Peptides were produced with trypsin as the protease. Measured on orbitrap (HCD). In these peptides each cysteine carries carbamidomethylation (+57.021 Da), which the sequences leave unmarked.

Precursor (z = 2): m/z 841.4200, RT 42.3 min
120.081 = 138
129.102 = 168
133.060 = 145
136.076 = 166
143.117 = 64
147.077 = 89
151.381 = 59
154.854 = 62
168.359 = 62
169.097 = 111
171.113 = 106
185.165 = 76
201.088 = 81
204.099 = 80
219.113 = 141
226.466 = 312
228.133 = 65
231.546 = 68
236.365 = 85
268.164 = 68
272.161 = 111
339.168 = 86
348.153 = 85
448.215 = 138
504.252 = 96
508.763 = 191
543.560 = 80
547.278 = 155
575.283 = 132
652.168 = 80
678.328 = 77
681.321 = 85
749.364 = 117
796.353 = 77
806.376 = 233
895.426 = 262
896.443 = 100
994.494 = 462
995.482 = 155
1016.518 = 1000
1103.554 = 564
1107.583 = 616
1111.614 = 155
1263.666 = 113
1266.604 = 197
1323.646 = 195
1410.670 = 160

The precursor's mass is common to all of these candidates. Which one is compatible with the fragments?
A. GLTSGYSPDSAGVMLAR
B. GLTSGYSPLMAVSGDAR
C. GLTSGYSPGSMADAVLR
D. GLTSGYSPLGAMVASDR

Select D (GLTSGYSPLGAMVASDR). Ion matches (b and y): 8 for A, 9 for B, 8 for C and 13 for D.

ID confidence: highly likely
Fragment annotation: y10 at 1016.518 | y11 at 1103.554 | y8 at 806.376 | y12 at 1266.604 | y13 at 1323.646 | y10^2 at 508.763 | imm. Y at 136.076 | y14 at 1410.670 | y5 at 547.278 | y4 at 448.215 | y7 at 749.364 | b3 at 272.161 | b2 at 171.113 | y6 at 678.328 | internal PLG at 268.164 | a2 at 143.117
Further peaks fit a co-eluting peptide: FAEAGVIVVDNSSAFR (2+, m/z 841.43): b2 at 219.113 | b3 at 348.153 | b6 at 575.283 | y7 at 796.353 | y8 at 895.426 | y9 at 994.494 | y10 at 1107.583 | y12 at 1263.666